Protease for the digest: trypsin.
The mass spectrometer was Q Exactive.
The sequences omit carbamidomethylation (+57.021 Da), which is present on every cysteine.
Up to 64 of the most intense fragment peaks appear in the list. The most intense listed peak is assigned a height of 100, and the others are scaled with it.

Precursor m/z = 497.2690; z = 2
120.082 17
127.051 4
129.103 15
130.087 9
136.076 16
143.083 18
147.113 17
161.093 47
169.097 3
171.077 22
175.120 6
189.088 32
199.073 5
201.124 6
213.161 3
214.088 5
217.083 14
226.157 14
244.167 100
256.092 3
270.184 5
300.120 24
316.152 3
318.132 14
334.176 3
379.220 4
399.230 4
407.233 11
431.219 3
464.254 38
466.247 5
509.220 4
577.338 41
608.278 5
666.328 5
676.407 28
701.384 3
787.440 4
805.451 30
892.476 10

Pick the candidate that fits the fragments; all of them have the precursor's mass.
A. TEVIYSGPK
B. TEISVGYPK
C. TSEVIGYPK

(C)
Compare the matched b and y ions: 3 for A, 6 for B and 10 for C.

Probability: 99%
Assigned peaks: [(147.11, "y1"), (244.17, "y2"), (407.23, "y3"), (464.25, "y4"), (577.34, "y5"), (676.41, "y6"), (805.45, "y7"), (892.48, "y8"), (189.09, "b2"), (318.13, "b3"), (129.10, "y1-18"), (130.09, "y1-17"), (226.16, "y2-18"), (787.44, "y7-18"), (171.08, "b2-18"), (300.12, "b3-18"), (161.09, "a2"), (199.07, "int. SE-18"), (213.16, "int. VI"), (217.08, "int. SE"), (270.18, "int. VIG"), (316.15, "int. SEV"), (334.18, "int. IGY"), (136.08, "Imm-Y")]